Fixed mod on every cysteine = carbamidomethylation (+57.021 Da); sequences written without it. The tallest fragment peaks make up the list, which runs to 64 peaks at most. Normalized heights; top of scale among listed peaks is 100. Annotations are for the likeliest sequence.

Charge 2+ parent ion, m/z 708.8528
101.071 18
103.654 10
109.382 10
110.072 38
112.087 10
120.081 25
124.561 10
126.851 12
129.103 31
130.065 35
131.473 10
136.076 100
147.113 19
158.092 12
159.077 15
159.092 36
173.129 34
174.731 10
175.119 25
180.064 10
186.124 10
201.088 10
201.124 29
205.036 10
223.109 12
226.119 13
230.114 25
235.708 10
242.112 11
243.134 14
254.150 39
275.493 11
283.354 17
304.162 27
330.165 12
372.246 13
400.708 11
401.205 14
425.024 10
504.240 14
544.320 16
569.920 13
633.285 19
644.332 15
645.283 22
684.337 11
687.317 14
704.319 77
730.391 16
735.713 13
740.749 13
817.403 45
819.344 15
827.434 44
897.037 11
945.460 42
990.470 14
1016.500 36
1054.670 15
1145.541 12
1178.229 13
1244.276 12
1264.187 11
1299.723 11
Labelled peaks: 175.119 [y1] | 304.162 [y2] | 504.240 [y4] | 633.285 [y5] | 704.319 [y6] | 817.403 [y7] | 945.460 [y8] | 1016.500 [y9] | 1145.541 [y10] | 159.077 [b2] | 401.205 [b4] | 158.092 [y1-NH3] | 254.150 [b3-H2O] | 330.165 [internal SLE] | 101.071 [imm Q] | 112.087 [imm R-NH3]
Suggested sequence: ASLEAQIAEAEER 99%
Mods: none; Molecular formula: C58H97N17O24; Calculated mass: 1415.6892 Da; Error: +1.3 ppm; Share of listed intensity explained: 32%; Order not fixed by the main ion series: A1-S2, A10-E11

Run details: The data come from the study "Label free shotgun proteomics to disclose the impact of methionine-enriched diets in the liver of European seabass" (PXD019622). Sample from Dicentrarchus labrax. Sample details: material: liver; time: 85 days of feeding. The digest was prepared with trypsin. Recorded on Q Exactive.